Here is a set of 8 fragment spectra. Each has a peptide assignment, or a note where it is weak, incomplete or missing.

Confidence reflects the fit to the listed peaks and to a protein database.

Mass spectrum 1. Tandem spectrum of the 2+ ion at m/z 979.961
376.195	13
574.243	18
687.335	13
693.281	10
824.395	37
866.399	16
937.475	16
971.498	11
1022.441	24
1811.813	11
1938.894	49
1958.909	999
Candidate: (cam)-VASGSDLHLTDIDSDSNR
Reliability: very low, 35%
Annotated peaks:
376.195	13	y(3)
574.243	18	b(6)
687.335	13	b(7)
693.281	10	y(6)
824.395	37	b(8)
866.399	16	y(16)++
937.475	16	b(9)
971.498	11	?
1022.441	24	y(9)
1811.813	11	?
1938.894	49	?
1958.909	999	precursor

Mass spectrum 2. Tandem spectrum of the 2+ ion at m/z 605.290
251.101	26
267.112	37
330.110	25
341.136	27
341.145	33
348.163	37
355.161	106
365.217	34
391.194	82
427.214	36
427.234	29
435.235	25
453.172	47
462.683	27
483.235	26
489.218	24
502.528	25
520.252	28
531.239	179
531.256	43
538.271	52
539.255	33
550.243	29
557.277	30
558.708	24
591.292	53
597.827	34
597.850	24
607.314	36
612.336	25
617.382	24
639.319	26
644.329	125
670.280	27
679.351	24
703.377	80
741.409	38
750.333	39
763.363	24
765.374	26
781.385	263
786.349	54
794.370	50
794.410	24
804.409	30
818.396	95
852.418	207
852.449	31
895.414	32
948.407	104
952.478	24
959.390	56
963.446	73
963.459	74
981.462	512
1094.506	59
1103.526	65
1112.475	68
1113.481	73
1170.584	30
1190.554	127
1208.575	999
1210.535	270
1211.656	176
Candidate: DLEAHIDTAN(-nh3)K
Reliability: low, 55%
Annotated peaks:
251.101	26	?
267.112	37	?
330.110	25	?
341.136	27	?
341.145	33	?
348.163	37	?
355.161	106	?
365.217	34	?
391.194	82	y(7)++
427.214	36	?
427.234	29	?
435.235	25	?
453.172	47	?
462.683	27	?
483.235	26	?
489.218	24	?
502.528	25	?
520.252	28	?
531.239	179	y(5)
531.256	43	?
538.271	52	?
539.255	33	y(10)-NH3++
550.243	29	?
557.277	30	?
558.708	24	?
591.292	53	?
597.827	34	?
597.850	24	?
607.314	36	?
612.336	25	?
617.382	24	?
639.319	26	?
644.329	125	y(6)
670.280	27	?
679.351	24	?
703.377	80	?
741.409	38	?
750.333	39	?
763.363	24	y(7)-H2O
765.374	26	?
781.385	263	y(7)
786.349	54	?
794.370	50	b(7)
794.410	24	?
804.409	30	?
818.396	95	?
852.418	207	y(8)
852.449	31	?
895.414	32	b(8)
948.407	104	?
952.478	24	?
959.390	56	?
963.446	73	?
963.459	74	y(9)-H2O
981.462	512	y(9)
1094.506	59	?
1103.526	65	?
1112.475	68	?
1113.481	73	?
1170.584	30	?
1190.554	127	?
1208.575	999	?
1210.535	270	?
1211.656	176	?

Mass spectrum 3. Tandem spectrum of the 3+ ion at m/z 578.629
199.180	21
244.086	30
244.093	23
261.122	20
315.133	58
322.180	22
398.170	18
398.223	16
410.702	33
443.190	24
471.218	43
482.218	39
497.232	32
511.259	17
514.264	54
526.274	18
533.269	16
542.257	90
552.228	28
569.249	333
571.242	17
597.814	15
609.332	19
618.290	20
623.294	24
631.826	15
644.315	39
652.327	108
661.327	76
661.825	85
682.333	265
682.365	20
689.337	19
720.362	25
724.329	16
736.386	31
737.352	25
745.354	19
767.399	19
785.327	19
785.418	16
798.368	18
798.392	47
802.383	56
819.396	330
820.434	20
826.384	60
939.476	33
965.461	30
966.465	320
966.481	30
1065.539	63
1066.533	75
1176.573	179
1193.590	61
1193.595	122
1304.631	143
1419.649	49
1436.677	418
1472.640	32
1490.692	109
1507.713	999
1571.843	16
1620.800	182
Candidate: LLAN(deam)QQVFHISC(cam)FR
Reliability: fairly high, 95%
Annotated peaks:
199.180	21	a(2)
244.086	30	?
244.093	23	int(N(deam)Q)
261.122	20	?
315.133	58	?
322.180	22	?
398.170	18	?
398.223	16	?
410.702	33	?
443.190	24	int(AN(deam)QQ)
471.218	43	int(N(deam)QQV)
482.218	39	y(3)
497.232	32	?
511.259	17	?
514.264	54	?
526.274	18	?
533.269	16	y(8)++
542.257	90	?
552.228	28	y(4)-NH3
569.249	333	y(4)
571.242	17	?
597.814	15	?
609.332	19	?
618.290	20	?
623.294	24	?
631.826	15	?
644.315	39	?
652.327	108	b(6)-NH3
661.327	76	y(10)++
661.825	85	y(10)++ isotope
682.333	265	y(5)
682.365	20	?
689.337	19	?
720.362	25	?
724.329	16	?
736.386	31	?
737.352	25	?
745.354	19	y(12)-H2O++
767.399	19	?
785.327	19	?
785.418	16	?
798.368	18	?
798.392	47	?
802.383	56	y(13)-NH3++
819.396	330	y(6)
820.434	20	?
826.384	60	?
939.476	33	?
965.461	30	?
966.465	320	y(7)
966.481	30	?
1065.539	63	y(8)
1066.533	75	y(8) isotope
1176.573	179	y(9)-NH3
1193.590	61	y(9)
1193.595	122	?
1304.631	143	y(10)-NH3
1419.649	49	y(11)-NH3
1436.677	418	y(11)
1472.640	32	?
1490.692	109	y(12)-NH3
1507.713	999	y(12)
1571.843	16	?
1620.800	182	y(13)

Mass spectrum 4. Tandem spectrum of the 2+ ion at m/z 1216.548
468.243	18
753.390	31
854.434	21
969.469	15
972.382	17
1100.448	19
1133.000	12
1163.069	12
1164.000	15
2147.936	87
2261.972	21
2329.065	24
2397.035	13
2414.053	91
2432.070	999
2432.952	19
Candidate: VANPSGNLTDTYVQD(cam)C(cam)GDGTYK
Reliability: very low, 15%
Runners-up: VANPSGNLTDTYVQDC(cam)GD(cam)GTYK - very low, 15%
Annotated peaks, assuming the first:
468.243	18	y(4)
753.390	31	b(8)
854.434	21	b(9)
969.469	15	b(10)
972.382	17	y(8)
1100.448	19	y(9)
1133.000	12	?
1163.069	12	?
1164.000	15	?
2147.936	87	y(19)
2261.972	21	y(20)
2329.065	24	?
2397.035	13	?
2414.053	91	?
2432.070	999	precursor
2432.952	19	?

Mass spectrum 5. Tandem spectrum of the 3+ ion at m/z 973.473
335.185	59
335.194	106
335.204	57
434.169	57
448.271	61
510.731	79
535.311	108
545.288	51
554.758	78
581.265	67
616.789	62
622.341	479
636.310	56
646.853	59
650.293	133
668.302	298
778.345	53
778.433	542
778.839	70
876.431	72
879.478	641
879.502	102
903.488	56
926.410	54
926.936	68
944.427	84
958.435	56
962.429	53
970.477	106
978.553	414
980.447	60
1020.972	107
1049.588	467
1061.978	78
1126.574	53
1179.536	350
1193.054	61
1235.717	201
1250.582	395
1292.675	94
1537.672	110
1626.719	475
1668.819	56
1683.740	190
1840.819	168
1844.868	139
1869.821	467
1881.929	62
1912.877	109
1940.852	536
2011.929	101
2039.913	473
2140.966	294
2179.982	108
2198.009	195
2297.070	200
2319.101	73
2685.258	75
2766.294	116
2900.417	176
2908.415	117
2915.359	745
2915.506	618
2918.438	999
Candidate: DVHAASSPGTGGAAASW(diox)AGWAVTGVSSLTSK
Reliability: fairly high, 85%
Annotated peaks:
335.185	59	?
335.194	106	y(3)
335.204	57	?
434.169	57	int(SW(diox)AG)
448.271	61	y(4)
510.731	79	?
535.311	108	y(5)
545.288	51	?
554.758	78	b(13)++
581.265	67	b(6)
616.789	62	b(15)-H2O++
622.341	479	y(6)
636.310	56	?
646.853	59	y(13)++
650.293	133	b(7)-H2O
668.302	298	b(7)
778.345	53	b(17)++
778.433	542	y(8)
778.839	70	?
876.431	72	?
879.478	641	y(9)
879.502	102	?
903.488	56	?
926.410	54	b(20)-H2O++
926.936	68	?
944.427	84	?
958.435	56	?
962.429	53	b(11)-H2O
970.477	106	?
978.553	414	y(10)
980.447	60	b(11)
1020.972	107	?
1049.588	467	y(11)
1061.978	78	b(23)-H2O++
1126.574	53	?
1179.536	350	b(14)
1193.054	61	?
1235.717	201	?
1250.582	395	b(15)
1292.675	94	y(13)
1537.672	110	b(17)-H2O
1626.719	475	b(18)
1668.819	56	y(16)
1683.740	190	b(19)
1840.819	168	?
1844.868	139	?
1869.821	467	b(20)
1881.929	62	y(19)
1912.877	109	?
1940.852	536	b(21)
2011.929	101	a(22)
2039.913	473	b(22)
2140.966	294	b(23)
2179.982	108	b(24)-H2O
2198.009	195	b(24)
2297.070	200	b(25)
2319.101	73	?
2685.258	75	b(29)
2766.294	116	?
2900.417	176	?
2908.415	117	?
2915.359	745	?
2915.506	618	?
2918.438	999	?

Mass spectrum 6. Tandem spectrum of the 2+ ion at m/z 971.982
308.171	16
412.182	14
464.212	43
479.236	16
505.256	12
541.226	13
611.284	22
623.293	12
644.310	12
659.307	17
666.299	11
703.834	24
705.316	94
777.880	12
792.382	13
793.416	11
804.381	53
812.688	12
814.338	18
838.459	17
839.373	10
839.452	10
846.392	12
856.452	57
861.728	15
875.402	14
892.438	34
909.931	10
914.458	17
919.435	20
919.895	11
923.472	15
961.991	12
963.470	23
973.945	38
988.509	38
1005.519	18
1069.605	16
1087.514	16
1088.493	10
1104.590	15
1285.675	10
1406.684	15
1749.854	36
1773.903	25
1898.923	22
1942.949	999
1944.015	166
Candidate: (cam)-HIEWESVLTNTAGC(cam)LR
Reliability: very low, 25%
Runners-up: H(cam)IEWESVLTNTAGC(cam)LR - very low, 15%
Annotated peaks, assuming the first:
308.171	16	b(2)
412.182	14	?
464.212	43	?
479.236	16	?
505.256	12	y(4)
541.226	13	?
611.284	22	?
623.293	12	b(4)
644.310	12	?
659.307	17	?
666.299	11	?
703.834	24	?
705.316	94	?
777.880	12	?
792.382	13	?
793.416	11	?
804.381	53	?
812.688	12	?
814.338	18	?
838.459	17	?
839.373	10	b(6)
839.452	10	?
846.392	12	?
856.452	57	?
861.728	15	?
875.402	14	y(8)-NH3
892.438	34	y(8)
909.931	10	?
914.458	17	?
919.435	20	?
919.895	11	?
923.472	15	?
961.991	12	?
963.470	23	precursor-NH3++
973.945	38	?
988.509	38	?
1005.519	18	y(9)
1069.605	16	?
1087.514	16	?
1088.493	10	?
1104.590	15	y(10)
1285.675	10	?
1406.684	15	?
1749.854	36	?
1773.903	25	?
1898.923	22	?
1942.949	999	precursor
1944.015	166	?

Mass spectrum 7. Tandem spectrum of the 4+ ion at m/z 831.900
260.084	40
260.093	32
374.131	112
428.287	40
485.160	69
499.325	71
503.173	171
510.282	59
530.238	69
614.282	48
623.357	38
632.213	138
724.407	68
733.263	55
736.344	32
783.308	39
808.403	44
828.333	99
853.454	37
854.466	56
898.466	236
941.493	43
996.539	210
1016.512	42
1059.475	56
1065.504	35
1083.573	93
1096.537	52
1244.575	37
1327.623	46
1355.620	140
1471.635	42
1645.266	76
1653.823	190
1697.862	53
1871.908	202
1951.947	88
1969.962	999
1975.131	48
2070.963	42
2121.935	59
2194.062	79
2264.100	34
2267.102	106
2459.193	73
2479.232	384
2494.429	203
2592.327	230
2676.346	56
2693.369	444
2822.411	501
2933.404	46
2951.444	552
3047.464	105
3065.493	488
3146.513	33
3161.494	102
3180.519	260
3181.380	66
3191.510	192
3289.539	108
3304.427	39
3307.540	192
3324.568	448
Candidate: (cam)-SDNEETLGRPAQPPNAGESPHSPGVEDAPIAK
Reliability: very low, 30%
Runners-up: SD(cam)NEETLGRPAQPPNAGESPHSPGVEDAPIAK - very low, 5%
Annotated peaks, assuming the first:
260.084	40	b(2)
260.093	32	?
374.131	112	b(3)
428.287	40	y(4)
485.160	69	b(4)-H2O
499.325	71	y(5)
503.173	171	b(4)
510.282	59	?
530.238	69	b(9)++
614.282	48	b(11)++
623.357	38	?
632.213	138	b(5)
724.407	68	?
733.263	55	b(6)
736.344	32	?
783.308	39	?
808.403	44	?
828.333	99	b(7)-H2O
853.454	37	?
854.466	56	?
898.466	236	y(27)+++
941.493	43	?
996.539	210	y(10)
1016.512	42	?
1059.475	56	b(9)
1065.504	35	?
1083.573	93	y(11)
1096.537	52	?
1244.575	37	?
1327.623	46	a(12)
1355.620	140	b(12)
1471.635	42	?
1645.266	76	?
1653.823	190	?
1697.862	53	?
1871.908	202	?
1951.947	88	y(20)-H2O
1969.962	999	y(20)
1975.131	48	?
2070.963	42	?
2121.935	59	?
2194.062	79	?
2264.100	34	?
2267.102	106	?
2459.193	73	?
2479.232	384	y(25)
2494.429	203	?
2592.327	230	y(26)
2676.346	56	y(27)-NH3
2693.369	444	y(27)
2822.411	501	y(28)
2933.404	46	?
2951.444	552	y(29)
3047.464	105	y(30)-H2O
3065.493	488	y(30)
3146.513	33	?
3161.494	102	?
3180.519	260	y(31)
3181.380	66	?
3191.510	192	?
3289.539	108	?
3304.427	39	?
3307.540	192	?
3324.568	448	precursor

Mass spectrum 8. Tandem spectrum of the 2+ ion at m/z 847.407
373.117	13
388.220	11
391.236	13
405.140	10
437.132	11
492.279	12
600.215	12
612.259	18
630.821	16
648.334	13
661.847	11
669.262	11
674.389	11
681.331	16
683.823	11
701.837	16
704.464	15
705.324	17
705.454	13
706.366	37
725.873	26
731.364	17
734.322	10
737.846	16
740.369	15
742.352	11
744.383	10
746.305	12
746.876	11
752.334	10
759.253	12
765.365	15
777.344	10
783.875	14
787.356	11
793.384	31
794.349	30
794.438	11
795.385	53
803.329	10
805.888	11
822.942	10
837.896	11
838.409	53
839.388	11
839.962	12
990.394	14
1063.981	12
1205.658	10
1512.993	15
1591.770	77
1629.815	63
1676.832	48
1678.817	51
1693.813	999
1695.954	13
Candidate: M(ox)PEDGLSEDKK(cam)PFK
Reliability: very low, 10%
Runners-up: M(ox)PEDGLSEDK(cam)KPFK - very low, 10%; M(ox)PEDGLSE(cam)DKKPFK - very low, 5%; M(ox)PEDGLSED(cam)KKPFK - very low, 5%
Annotated peaks, assuming the first:
373.117	13	?
388.220	11	?
391.236	13	y(3)
405.140	10	?
437.132	11	?
492.279	12	?
600.215	12	?
612.259	18	?
630.821	16	?
648.334	13	?
661.847	11	?
669.262	11	?
674.389	11	?
681.331	16	?
683.823	11	?
701.837	16	?
704.464	15	?
705.324	17	?
705.454	13	?
706.366	37	?
725.873	26	?
731.364	17	?
734.322	10	?
737.846	16	?
740.369	15	?
742.352	11	?
744.383	10	?
746.305	12	b(7)
746.876	11	?
752.334	10	?
759.253	12	?
765.365	15	b(13)-H2O++
777.344	10	?
783.875	14	?
787.356	11	?
793.384	31	?
794.349	30	?
794.438	11	?
795.385	53	?
803.329	10	?
805.888	11	?
822.942	10	?
837.896	11	?
838.409	53	precursor-H2O++
839.388	11	?
839.962	12	?
990.394	14	?
1063.981	12	?
1205.658	10	y(10)
1512.993	15	?
1591.770	77	?
1629.815	63	?
1676.832	48	?
1678.817	51	?
1693.813	999	precursor
1695.954	13	?

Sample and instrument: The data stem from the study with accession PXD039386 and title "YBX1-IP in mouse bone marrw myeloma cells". The origin of the sample is Mus musculus. Proteins interacting with YBX1 were immunoprecipitated from total lysate of mouse bone marrow myeloma cells using a YBX1 antibody and identified by mass spectrometry. The sample: material: bone marrow myeloma cells; treatment: immunoprecipitation with anti-YBX1 antibody; extract: YBX1 immunoprecipitate, in-gel trypsin digest. Proteolysis: trypsin. The instrument in this experiment was Q Exactive HF; ions were fragmented by CID.